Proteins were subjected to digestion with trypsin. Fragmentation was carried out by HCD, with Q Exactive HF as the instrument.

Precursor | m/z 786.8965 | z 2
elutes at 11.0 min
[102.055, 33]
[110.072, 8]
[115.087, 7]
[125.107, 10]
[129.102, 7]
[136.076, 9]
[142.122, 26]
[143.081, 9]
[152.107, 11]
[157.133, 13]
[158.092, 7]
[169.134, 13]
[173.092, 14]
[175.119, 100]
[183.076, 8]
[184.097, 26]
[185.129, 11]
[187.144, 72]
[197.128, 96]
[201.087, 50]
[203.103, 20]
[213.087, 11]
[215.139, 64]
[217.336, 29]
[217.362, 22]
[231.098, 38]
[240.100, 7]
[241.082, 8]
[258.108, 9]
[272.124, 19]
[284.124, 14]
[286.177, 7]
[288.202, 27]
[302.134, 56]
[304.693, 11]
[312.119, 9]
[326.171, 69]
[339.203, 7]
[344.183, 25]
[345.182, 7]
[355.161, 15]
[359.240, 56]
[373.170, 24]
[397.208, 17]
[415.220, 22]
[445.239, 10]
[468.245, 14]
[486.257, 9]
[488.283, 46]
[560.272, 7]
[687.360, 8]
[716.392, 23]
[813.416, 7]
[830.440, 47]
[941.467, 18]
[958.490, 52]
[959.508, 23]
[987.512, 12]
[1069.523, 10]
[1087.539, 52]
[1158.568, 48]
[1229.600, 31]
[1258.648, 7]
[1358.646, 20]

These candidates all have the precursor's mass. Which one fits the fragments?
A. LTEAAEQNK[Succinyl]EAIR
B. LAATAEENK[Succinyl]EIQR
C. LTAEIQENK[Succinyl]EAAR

A (LTEAAEQNK[Succinyl]EAIR). In terms of matched b and y ions, the counts are 15 for A, 2 for B and 6 for C.

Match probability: 0.99
Fragment matches: {"102.055": "immonium E", "115.087": "internal AA-28", "143.081": "internal AA", "157.133": "internal AI-28", "158.092": "y1-17", "173.092": "internal EA-28", "175.119": "y1", "183.076": "internal EA-18", "185.129": "internal AI", "187.144": "a2", "197.128": "b2-18", "201.087": "internal EA", "203.103": "internal TE-28", "213.087": "internal TE-18", "215.139": "b2", "231.098": "internal TE", "258.108": "internal EQ", "272.124": "internal EAA", "284.124": "internal TEA-18", "288.202": "y2", "302.134": "internal TEA", "326.171": "b3-18", "344.183": "b3", "359.240": "y3", "373.170": "internal TEAA", "397.208": "b4-18", "415.220": "b4", "468.245": "b5-18", "486.257": "b5", "488.283": "y4", "716.392": "y5", "813.416": "y6-17", "830.440": "y6", "941.467": "y7-17", "958.490": "y7", "1069.523": "y8-18", "1087.539": "y8", "1158.568": "y9", "1229.600": "y10", "1358.646": "y11"}